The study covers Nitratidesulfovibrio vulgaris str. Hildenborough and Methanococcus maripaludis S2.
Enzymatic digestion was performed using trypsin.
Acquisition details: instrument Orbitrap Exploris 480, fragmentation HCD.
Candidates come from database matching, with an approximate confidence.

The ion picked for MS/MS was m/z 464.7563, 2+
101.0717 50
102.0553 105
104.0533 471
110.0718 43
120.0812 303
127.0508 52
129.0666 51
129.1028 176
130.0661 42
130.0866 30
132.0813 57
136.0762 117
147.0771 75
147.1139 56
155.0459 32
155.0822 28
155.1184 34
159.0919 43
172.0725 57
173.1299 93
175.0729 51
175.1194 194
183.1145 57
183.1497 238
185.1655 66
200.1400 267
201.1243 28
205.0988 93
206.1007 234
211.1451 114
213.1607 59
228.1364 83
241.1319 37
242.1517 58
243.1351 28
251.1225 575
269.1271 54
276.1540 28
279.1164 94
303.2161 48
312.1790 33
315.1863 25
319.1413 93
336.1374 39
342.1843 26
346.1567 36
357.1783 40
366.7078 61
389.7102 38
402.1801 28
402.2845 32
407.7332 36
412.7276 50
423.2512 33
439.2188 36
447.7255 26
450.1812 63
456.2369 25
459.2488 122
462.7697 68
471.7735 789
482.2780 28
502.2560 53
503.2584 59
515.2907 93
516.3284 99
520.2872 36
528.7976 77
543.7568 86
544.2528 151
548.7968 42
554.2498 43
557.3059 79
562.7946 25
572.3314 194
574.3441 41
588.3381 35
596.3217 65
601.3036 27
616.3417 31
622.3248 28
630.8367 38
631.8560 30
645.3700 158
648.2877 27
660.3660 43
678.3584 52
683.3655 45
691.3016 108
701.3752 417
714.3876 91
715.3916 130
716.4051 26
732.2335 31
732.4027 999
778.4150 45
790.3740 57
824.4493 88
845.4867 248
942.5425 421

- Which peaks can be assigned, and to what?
  Imm-E at 102.0553; Imm-H at 110.0718; Imm-F at 120.0812; y_1 at 175.1194; a_2 at 200.1400; b_2 at 228.1364; y_2 at 312.1790; y_5-18(2+) at 342.1843; b_3 at 357.1783; y_6(2+) at 407.7332; prec-17(2+) at 456.2369; y_3 at 459.2488; y_4 at 572.3314; y_5-18 at 683.3655; y_5 at 701.3752

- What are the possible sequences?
  NLELFHR - 99%
Probably co-isolated: MFGNPLSENVKR, charge 3, m/z 464.58; its peaks: b_2 at 279.1164; y_2 at 303.2161; b_3 at 336.1374; y_3 at 402.2845; b_4 at 450.1812; y_4 at 516.3284; y_5 at 645.3700; y_6 at 732.4027; y_7 at 845.4867; y_8 at 942.5425